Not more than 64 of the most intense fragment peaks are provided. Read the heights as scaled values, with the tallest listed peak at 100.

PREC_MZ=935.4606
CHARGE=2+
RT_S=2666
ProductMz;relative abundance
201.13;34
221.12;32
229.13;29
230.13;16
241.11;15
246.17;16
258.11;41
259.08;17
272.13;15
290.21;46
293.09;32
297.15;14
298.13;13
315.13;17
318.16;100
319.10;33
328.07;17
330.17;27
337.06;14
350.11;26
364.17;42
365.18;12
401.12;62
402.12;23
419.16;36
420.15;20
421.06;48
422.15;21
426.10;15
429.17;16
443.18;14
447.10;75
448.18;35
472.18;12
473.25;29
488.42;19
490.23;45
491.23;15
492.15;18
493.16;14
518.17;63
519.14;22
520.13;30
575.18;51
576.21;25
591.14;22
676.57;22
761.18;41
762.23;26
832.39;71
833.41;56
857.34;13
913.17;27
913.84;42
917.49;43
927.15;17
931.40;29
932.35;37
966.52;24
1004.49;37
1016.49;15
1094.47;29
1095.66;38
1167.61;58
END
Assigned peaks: 1167.61 = y10 | 917.49 = y8 | 1004.49 = y9 | 201.13 = a2 | 473.25 = y4 | 229.13 = b2 | 328.07 = b3 | 246.17 = y2 | 426.10 = b4-NH3 | 443.18 = b4
Best hit: NNVDM[+15.9949]IYSPTFVVQAR (confidence 90%)
Mods: oxidation on M5
Calculated mass: 1868.9091 Da
Explained intensity: 15%
Bonds covered: 8 of 15
From protein: Carboxylesterase (est, O32232)
Position in protein: 175-190
Precursor neutral mass: 1868.907 Da

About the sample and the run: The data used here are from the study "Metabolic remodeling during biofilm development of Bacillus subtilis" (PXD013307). This one is from Bacillus subtilis subsp. subtilis NCIB 3610 = ATCC 6051 = DSM 10. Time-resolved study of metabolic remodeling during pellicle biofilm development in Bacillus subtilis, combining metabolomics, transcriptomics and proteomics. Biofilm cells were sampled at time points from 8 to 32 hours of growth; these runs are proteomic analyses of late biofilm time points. Sample details: strain: NCIB 3610; material: pellicle biofilm cells; time: 28 h. Cleaved with trypsin. These are HCD spectra. Low-resolution MS/MS; allow 0.5 m/z on fragment masses.